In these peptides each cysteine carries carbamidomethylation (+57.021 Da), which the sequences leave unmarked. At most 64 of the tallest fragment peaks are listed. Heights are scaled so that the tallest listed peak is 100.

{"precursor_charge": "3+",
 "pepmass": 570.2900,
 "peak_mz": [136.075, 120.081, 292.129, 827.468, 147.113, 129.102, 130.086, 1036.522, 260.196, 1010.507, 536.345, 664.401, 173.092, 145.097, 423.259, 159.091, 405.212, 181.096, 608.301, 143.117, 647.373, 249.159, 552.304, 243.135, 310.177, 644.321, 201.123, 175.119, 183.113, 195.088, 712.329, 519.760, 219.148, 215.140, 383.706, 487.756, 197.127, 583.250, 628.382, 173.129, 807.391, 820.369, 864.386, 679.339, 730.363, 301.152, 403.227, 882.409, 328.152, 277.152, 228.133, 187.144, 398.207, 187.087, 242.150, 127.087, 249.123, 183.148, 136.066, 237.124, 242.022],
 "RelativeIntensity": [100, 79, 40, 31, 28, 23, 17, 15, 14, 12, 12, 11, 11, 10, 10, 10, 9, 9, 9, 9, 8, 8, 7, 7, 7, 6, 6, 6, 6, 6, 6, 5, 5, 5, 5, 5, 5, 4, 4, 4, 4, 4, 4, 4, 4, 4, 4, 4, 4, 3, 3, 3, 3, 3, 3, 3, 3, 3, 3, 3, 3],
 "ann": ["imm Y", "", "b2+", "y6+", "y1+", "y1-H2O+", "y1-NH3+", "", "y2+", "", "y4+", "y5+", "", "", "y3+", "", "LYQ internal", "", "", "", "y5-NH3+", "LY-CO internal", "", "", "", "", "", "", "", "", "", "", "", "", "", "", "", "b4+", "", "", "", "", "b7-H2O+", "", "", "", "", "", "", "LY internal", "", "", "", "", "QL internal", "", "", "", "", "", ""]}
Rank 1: YQYQEGLYQLYIK (99%)
Mods: none
Precursor mass error: -1.6 ppm
Share of listed intensity explained: 50%
Backbone bonds with an ion: 8 of 12
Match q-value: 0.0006
Protein match: Carboxyl-terminal processing peptidase-3 (Fjoh_0972, A5FLB4)
Residues: 509-521
Organism: Flavobacterium johnsoniae
Residues the ladder does not order: Y1-Q2, Y3-Q4, E5-L7

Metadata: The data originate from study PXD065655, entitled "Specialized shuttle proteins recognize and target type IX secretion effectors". The sample originates from Flavobacterium johnsoniae. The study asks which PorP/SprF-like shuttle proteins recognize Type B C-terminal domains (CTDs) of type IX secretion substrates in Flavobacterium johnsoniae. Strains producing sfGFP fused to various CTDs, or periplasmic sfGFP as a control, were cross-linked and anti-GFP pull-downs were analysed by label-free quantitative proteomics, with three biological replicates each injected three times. Protease used: trypsin. Acquisition was done on Q Exactive Plus. Note that fragments of known charge are reported as if singly charged.